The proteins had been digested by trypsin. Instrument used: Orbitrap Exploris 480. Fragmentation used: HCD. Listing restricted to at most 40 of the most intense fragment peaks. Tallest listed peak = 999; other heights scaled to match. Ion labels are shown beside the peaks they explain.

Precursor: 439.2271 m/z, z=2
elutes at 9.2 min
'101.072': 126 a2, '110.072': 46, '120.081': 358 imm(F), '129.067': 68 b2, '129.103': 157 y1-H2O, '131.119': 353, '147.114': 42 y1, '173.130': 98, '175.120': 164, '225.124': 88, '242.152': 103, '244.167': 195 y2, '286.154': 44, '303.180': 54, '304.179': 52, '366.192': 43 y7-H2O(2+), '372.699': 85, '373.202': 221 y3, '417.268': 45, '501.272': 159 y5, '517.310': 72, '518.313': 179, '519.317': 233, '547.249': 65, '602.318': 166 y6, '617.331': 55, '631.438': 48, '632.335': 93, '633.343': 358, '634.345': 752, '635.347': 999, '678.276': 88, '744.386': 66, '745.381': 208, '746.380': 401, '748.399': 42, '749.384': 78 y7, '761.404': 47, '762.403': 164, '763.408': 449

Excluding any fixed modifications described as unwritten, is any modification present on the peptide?
No, none to report.

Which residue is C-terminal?
The residue is lysine (K).

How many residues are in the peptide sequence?
9 residues in total.

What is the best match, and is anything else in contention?
GAFTGAEPK
Match confidence: 0.99

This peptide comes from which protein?
RNA polymerase sigma factor 54 interaction domain protein (DEACI_1912, A0A8S0W332), residues 220 to 228.

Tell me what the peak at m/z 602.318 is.
The m/z 602.318 peak is y6, meaning the last 6 residues (TGAEPK), charge 1+.

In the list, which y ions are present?
y1, y2, y3, y5, y6 and y7.

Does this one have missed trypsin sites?
It has none.